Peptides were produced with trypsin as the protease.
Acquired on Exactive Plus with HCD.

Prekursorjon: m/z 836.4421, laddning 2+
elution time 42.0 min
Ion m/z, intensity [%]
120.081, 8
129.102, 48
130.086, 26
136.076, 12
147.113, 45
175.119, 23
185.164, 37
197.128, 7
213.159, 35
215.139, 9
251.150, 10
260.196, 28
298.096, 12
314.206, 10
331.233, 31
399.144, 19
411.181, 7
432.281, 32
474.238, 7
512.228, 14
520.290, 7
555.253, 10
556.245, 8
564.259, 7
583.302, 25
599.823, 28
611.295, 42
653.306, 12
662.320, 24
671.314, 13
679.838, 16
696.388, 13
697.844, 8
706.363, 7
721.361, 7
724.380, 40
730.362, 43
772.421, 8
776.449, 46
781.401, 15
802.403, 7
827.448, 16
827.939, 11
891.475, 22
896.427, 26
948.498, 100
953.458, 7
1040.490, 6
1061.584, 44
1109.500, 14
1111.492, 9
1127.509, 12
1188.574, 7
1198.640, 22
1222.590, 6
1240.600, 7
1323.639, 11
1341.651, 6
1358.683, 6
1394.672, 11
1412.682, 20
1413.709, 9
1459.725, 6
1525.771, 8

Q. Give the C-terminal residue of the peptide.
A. Lysine, K.

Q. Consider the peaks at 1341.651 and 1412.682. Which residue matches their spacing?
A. The step is 71.031; alanine (A) has residue mass 71.037 and matches it.

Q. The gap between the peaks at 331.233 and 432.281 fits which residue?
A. The peaks are 101.048 apart, matching threonine (T) with residue mass 101.048.

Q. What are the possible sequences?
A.
- VITC[+57.0215]HLGN[+0.9840]GSSITAIK [0.99]

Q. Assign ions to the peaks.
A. [(129.102, "y1-H2O"), (130.086, "y1-NH3"), (147.113, "y1"), (185.164, "a2"), (197.128, "int(IT-H2O)"), (213.159, "b2"), (215.139, "int(IT)"), (251.150, "int(HL)"), (260.196, "y2"), (298.096, "int(C[+57.0215]H)"), (314.206, "b3"), (331.233, "y3"), (399.144, "int(TC[+57.0215]H)"), (411.181, "int(C[+57.0215]HL)"), (432.281, "y4"), (474.238, "b4"), (512.228, "b10-NH3^2+"), (555.253, "b11-H2O^2+"), (564.259, "b11^2+"), (583.302, "a5"), (599.823, "y12^2+"), (611.295, "b5"), (662.320, "b13-H2O^2+"), (679.838, "y13^2+"), (696.388, "a6"), (697.844, "b14-H2O^2+"), (706.363, "b6-H2O"), (721.361, "y14-H2O^2+"), (724.380, "b6"), (730.362, "y14^2+"), (776.449, "y8"), (781.401, "b7"), (891.475, "y9"), (896.427, "b8"), (948.498, "y10"), (1040.490, "b10"), (1061.584, "y11"), (1109.500, "b11-H2O"), (1127.509, "b11"), (1198.640, "y12"), (1222.590, "b12-H2O"), (1240.600, "b12"), (1323.639, "b13-H2O"), (1341.651, "b13"), (1358.683, "y13"), (1394.672, "b14-H2O"), (1412.682, "b14"), (1459.725, "y14"), (1525.771, "b15")]

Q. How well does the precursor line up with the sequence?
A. The mass error is +2.1 ppm, as the calculated m/z is 836.4404.

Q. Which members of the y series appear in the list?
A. y1, y2, y3, y4, y8, y9, y10, y11, y12, y13 and y14.

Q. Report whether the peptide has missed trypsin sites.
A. None.

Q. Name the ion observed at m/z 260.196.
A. The peak at m/z 260.196 belongs to y2, i.e. the last 2 residues (IK), charge 1+.